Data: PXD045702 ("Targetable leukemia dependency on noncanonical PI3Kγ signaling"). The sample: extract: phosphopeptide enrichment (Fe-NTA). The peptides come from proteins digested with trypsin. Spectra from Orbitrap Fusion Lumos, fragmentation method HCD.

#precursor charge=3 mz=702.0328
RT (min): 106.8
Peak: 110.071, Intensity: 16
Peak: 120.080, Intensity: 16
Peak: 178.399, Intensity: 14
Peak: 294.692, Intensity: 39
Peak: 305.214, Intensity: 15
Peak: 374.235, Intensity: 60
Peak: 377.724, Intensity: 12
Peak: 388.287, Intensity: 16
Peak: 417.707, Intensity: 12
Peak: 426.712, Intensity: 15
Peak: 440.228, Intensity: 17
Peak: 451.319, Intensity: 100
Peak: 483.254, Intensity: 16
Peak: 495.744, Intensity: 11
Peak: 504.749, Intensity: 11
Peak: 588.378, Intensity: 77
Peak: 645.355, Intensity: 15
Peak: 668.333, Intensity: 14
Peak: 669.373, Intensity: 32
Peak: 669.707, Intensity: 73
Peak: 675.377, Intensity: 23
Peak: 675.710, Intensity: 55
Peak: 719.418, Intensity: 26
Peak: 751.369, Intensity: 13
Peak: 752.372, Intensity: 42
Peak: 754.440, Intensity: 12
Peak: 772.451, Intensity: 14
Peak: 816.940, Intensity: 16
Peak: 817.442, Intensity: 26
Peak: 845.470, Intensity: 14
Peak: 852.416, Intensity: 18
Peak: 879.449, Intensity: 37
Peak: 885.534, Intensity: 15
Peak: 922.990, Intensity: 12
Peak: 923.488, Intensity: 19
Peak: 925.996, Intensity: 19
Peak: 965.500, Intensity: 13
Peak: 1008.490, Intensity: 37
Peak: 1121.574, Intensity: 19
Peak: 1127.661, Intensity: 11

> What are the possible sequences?
[TMTpro]-S[Phospho]PVTTLLEC[Carbamidomethyl]MHK[TMTpro], 0.99

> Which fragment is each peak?
451.319: y1; 588.378: y2; 294.692: y2++; 719.418: y3; 879.449: y4; 440.228: y4++; 1008.490: y5; 504.749: y5++; 1121.574: y6; 816.940: y11++; 668.333: b3; 495.744: y5-H2O++; 751.369: b4-H2O; 772.451: b5-H3PO4; 852.416: b5-H2O; 885.534: b6-H3PO4; 965.500: b6-H2O; 1127.661: b8-H3PO4; 669.373: p-H3PO4+++; 110.071: immonium H; 305.214: whole tag; 669.707: p-H3PO4+++ 13C; 817.442: y11++ 13C

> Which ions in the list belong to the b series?
b3.